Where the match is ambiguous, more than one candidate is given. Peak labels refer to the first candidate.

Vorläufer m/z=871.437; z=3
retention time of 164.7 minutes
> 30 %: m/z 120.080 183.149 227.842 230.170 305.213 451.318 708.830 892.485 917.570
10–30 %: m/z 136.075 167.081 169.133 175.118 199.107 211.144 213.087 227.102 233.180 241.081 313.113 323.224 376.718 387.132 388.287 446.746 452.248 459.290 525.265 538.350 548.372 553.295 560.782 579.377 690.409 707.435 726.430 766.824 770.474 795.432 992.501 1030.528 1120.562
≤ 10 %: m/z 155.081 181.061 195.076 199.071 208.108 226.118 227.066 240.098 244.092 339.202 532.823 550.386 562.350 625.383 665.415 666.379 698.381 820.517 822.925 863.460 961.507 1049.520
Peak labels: y1 +K[TMTpro] = 451.32, y2 +Q = 579.38, y3 +Q = 707.44, y4 +L = 820.52, y5 +P = 917.57, y5²⁺ = 459.29, y6²⁺ +F = 532.82, b1 +[TMTpro]-M[Oxidation] = 452.25, b2 +T = 553.30, b3 +L = 666.38, y2-NH3 = 562.35, y3-NH3 = 690.41, b5-H3PO4 = 863.46, b6-H3PO4 = 992.50, b7-H3PO4 = 1049.52, b8-H3PO4 = 1120.56, internal PLQ = 339.20, imm(F) = 120.08, whole tag = 305.21
Ranking: {"[TMTpro]-M[Oxidation]TLS[Phospho]QEGAQDSFPLQQK[TMTpro]": "99%"}
Calculated monoisotopic mass: 2611.2850 Da
Explained intensity: 36%
Bonds covered: 9 of 16
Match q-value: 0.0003
Protein match: Cell division control protein 6 homolog (CDC6, Q99741)
Location: 446-462
Observed mass: 2611.289 Da
Residues the ladder does not order: S4-S11

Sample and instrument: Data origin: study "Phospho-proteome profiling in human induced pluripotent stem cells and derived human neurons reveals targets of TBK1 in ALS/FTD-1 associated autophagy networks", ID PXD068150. Organism of origin: Homo sapiens. Recorded for this sample: method: TMTpro 18-plex, Orbitrap HCD MS2. The proteins were cleaved with trypsin. Fragmentation = HCD.